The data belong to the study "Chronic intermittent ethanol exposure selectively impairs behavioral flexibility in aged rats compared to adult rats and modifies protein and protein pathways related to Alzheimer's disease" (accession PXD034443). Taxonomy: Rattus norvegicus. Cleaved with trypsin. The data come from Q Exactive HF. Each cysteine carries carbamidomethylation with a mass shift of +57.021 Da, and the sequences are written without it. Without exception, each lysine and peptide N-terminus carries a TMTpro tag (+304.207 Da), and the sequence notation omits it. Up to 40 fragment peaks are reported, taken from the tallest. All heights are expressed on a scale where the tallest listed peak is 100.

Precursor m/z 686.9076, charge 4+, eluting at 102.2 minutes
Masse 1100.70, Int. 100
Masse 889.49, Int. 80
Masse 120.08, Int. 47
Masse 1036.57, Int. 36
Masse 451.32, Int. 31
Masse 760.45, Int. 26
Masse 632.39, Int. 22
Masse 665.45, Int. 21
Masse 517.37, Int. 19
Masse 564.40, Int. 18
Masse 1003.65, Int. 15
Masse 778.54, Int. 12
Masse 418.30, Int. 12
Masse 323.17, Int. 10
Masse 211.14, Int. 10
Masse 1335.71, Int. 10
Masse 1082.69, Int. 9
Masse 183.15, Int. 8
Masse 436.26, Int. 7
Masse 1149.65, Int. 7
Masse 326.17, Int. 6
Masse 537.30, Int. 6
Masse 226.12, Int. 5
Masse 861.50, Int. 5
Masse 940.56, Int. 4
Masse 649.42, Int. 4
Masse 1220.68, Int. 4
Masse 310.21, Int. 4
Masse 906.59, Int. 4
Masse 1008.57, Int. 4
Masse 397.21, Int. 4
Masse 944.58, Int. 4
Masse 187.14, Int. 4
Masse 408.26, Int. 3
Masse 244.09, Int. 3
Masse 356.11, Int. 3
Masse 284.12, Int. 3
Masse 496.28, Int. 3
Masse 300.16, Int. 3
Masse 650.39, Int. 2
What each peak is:
120.08	immonium F
183.15	int(PL-CO)
211.14	int(PL)
226.12	int(PQ)
244.09	int(DQ)
284.12	int(ADP)
300.16	int(LAD)
310.21	int(PLV)
323.17	int(PPQ)
326.17	int(DPL)
397.21	int(LADP)
418.30	b1
436.26	int(PPQL)
451.32	y1
517.37	b2
537.30	int(PPQLT)
564.40	y2
632.39	b3
650.39	int(PPQLTI)
665.45	y3
760.45	b4
778.54	y4
861.50	a5
889.49	b5
906.59	y5
1003.65	y6
1008.57	a6
1036.57	b6
1082.69	y7-H2O
1100.70	y7
1149.65	b7
1220.68	b8
1335.71	b9
Rank 1: LVDQEFLADPLVPPQLTIK
Confidence in the match: secure, 99%
Modified residues: only the fixed ones
Formula: C116[13C]14H212N24[15N]4O35
Calculated monoisotopic mass: 2743.6021 Da
Share of listed intensity explained: 96%
Bonds covered: 16 of 18
Protein: NADH-ubiquinone oxidoreductase 75 kDa subunit, mitochondrial (Ndufs1, Q66HF1)
Species: Rattus norvegicus
Residues the ladder does not order: P10-V12